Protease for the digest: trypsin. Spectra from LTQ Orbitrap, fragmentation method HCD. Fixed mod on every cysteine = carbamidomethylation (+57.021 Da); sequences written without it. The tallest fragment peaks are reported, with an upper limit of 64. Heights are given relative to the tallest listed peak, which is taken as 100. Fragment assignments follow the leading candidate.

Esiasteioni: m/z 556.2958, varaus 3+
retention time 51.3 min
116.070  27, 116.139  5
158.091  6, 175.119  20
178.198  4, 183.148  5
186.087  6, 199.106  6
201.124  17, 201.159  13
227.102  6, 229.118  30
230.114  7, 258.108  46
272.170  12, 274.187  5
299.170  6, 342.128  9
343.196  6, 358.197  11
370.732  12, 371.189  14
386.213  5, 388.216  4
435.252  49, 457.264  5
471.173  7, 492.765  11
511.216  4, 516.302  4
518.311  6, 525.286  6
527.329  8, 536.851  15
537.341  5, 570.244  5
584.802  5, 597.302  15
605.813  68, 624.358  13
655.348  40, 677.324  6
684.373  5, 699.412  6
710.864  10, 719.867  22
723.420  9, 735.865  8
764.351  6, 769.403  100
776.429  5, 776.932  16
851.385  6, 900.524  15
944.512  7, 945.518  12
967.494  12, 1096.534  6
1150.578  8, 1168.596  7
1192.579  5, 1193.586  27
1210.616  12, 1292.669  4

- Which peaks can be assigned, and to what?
  y13 2+ (769.403); y10 2+ (605.813); y7 2+ (435.252); y11 2+ (655.348); int(VE) (229.118); y10-NH3 (1193.586); y12 2+ (719.867); y1 (175.119); int(VE-CO) (201.124); y10-NH3 2+ (597.302); y5-NH3 (624.358); a2 (201.159); y2 (272.170); y10 (1210.616); y8-NH3 (967.494); y6 2+ (370.732); y8 2+ (492.765); b3 (358.197); y12-H2O 2+ (710.864); y6-NH3 (723.420); int(PED) (342.128); int(PEDE) (471.173); y4-NH3 (525.286); int(PE-CO) (199.106); y9-NH3 (1096.534); int(PE) (227.102); y1-NH3 (158.091); y3 (386.213); b4 (457.264); int(PEDEV) (570.244); y11-NH3 (1292.669)

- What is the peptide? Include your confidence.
    [+28.0313]-TVEVPEDEVVRNPR: 90%